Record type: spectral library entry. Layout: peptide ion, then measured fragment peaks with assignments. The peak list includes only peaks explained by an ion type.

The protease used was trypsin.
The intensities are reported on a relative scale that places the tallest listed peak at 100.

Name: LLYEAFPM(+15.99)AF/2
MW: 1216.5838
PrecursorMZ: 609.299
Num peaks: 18
120.0806 63 imm(F)
136.0755 33 imm(Y)
166.0862 66 y1
199.1805 78 a2
227.1755 41 b2
237.1235 35 y2
245.0957 86 internal-PM(+15.99)
316.1345 38 internal-PM(+15.99)A
364.1507 32 internal-YEA
417.2139 30 y4-CH4SO
463.2025 8 y4-H2O
477.2352 13 internal-LYEA
481.2114 100 y4
511.2175 9 internal-YEAF
590.3135 17 b5
709.3933 9 a6
737.3887 45 b6
927.4296 8 y8-CH4SO
Confidence: probable
Next best: LLYEAFP(+15.99)MAF (outside chance)